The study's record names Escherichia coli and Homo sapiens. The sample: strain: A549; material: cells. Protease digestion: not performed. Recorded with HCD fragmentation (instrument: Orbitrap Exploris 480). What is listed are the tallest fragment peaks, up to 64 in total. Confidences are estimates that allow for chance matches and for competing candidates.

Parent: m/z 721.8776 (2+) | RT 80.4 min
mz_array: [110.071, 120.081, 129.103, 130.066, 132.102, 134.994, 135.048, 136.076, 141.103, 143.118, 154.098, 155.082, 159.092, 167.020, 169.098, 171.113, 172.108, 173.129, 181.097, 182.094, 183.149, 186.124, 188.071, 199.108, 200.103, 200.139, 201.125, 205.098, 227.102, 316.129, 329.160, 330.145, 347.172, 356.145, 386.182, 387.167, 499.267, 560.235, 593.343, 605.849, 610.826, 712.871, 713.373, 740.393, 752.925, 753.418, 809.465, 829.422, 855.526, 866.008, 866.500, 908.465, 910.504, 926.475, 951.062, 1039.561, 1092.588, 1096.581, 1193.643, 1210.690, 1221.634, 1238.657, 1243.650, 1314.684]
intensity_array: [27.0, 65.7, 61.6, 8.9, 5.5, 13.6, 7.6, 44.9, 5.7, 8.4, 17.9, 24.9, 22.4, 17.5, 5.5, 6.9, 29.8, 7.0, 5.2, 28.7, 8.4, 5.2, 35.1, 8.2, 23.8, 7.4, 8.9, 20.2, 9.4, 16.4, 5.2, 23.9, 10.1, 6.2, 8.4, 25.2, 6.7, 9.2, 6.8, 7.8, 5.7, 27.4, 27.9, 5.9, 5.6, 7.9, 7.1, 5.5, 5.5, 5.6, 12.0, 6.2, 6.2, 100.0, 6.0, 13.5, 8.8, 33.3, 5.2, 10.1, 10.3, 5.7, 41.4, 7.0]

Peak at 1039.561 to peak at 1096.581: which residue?
The gap amounts to 57.020; the matching residue is glycine (G) at residue mass 57.021.

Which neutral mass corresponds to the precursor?
1441.741 Da = 2 × (m/z − 1.00728).

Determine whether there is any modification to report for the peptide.
No, none to report.

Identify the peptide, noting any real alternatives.
QAFGLPRLPEEW
Probability correct: 0.99
Close rivals: none close

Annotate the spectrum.
ion	m/z
y1	205.098
y4	560.235
y6	829.422
y7	926.475
y8	1039.561
y9	1096.581
y10	1243.650
y11	1314.684
b2	200.103
b3	347.172
b11	1238.657
y2-H2O	316.129
y7-H2O	908.465
b2-H2O	182.094
b3-H2O	329.160
b3-NH3	330.145
b4-H2O	386.182
b4-NH3	387.167
b5-H2O	499.267
b10-NH3	1092.588
b11-NH3	1221.634
b11-H2O 2+	610.826
a2	172.108
precursor-H2O 2+	712.871
GL-CO internal	143.118
GL internal	171.113
PE-CO internal	199.108
PE internal	227.102
PEE internal	356.145
PRLPE internal	593.343
imm. F	120.081
imm. W	159.092
precursor-H2O 2+ isotope	713.373

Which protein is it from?
Heat shock protein beta-1 (HSPB1, P04792, Homo sapiens), residues 31 to 42.

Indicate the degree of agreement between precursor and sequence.
A theoretical m/z of 721.8750 puts the error at +3.6 ppm.

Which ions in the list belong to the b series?
b2, b3 and b11.